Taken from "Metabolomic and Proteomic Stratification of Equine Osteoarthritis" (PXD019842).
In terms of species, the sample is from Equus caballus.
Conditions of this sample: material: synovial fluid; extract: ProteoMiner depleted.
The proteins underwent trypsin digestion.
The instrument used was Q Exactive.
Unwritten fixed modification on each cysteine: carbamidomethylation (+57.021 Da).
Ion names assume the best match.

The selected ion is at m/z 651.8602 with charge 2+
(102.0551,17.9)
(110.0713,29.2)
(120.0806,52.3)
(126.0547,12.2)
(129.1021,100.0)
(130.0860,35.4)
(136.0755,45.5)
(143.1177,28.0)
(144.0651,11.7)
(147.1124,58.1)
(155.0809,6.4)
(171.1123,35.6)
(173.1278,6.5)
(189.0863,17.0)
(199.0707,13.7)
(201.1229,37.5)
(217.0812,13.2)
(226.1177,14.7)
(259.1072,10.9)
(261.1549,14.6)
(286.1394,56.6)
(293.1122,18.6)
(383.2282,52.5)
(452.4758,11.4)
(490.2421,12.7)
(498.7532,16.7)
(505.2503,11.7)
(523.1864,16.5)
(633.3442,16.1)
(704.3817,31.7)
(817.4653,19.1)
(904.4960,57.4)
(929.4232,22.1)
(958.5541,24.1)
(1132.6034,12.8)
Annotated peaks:
ion	m/z
y1	147.1124
y5	633.3442
y6	704.3817
y7	817.4653
y8	904.4960
y10	1132.6034
b2	171.1123
b3	286.1394
y1-H2O	129.1021
y1-NH3	130.0860
a2	143.1177
Peptide call: VADISLASWGRK
Confidence in the match: 0.99
Lower-ranked matches: none
Mods: none
Molecular formula: C58H95N17O17
Precursor error: -2.6 ppm
Cleavages seen: 7 of 11
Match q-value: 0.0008
From protein: Adenosylhomocysteinase (F6VIG9)
Location: 9-20
Residues whose order the peaks leave open: V1-A2, S8-R11